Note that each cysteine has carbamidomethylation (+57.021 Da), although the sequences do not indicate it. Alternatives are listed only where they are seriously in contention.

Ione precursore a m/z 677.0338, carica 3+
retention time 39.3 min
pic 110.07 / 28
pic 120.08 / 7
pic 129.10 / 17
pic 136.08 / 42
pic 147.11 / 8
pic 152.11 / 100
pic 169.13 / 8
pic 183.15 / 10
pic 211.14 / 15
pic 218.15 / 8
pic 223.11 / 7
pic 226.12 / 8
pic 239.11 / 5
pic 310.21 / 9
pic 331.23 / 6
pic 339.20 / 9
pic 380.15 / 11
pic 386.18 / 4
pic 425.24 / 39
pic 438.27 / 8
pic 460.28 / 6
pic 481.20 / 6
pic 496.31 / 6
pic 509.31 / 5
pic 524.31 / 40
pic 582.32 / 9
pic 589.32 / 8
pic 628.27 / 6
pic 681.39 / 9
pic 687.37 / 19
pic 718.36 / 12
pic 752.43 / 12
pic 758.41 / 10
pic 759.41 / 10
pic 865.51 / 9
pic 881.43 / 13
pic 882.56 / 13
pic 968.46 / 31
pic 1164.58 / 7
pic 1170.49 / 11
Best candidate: DKPLGAVALK[+68.0262]SYEEELAK
Confidence: 0.99
PTMs: crotonylation on K10 | Molecular formula: C92H149N21O30 | Theoretical neutral mass: 2028.0779 Da | Error: +0.8 ppm | Intensity explained: 38% | Cleavages seen: 12 of 17 | Order not shown by the fragments: D1-A6
Fragment annotation: [(147.11, "y_1 +K"), (218.15, "y_2 +A"), (331.23, "y_3 +L"), (460.28, "y_4 +E"), (589.32, "y_5 +E"), (718.36, "y_6 +E"), (881.43, "y_7 +Y"), (968.46, "y_8 +S"), (1164.58, "y_9 +K[+68.0262]"), (582.32, "b_6"), (681.39, "b_7 +V"), (752.43, "b_8 +A"), (865.51, "b_9 +L"), (129.10, "y_1-H2O"), (226.12, "b_2-H2O"), (339.20, "int. PLGA"), (438.27, "int. PLGAV"), (509.31, "int. PLGAVA"), (136.08, "imm. Y")]

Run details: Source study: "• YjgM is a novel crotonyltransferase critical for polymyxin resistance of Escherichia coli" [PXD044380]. Species sampled: Escherichia coli. The study asks whether lysine crotonylation occurs in Escherichia coli and how the crotonyltransferase YjgM affects polymyxin resistance through crotonylation of PmrA. Crotonylated peptides were enriched from whole-cell protein digests and analysed by LC-MS/MS. Only one wild-type run is deposited here. Recorded for this sample: material: whole-cell protein; genotype: wild type; extract: crotonyl-lysine peptide enrichment. The proteins underwent trypsin digestion. Precursors were fragmented using HCD; instrument: Q Exactive.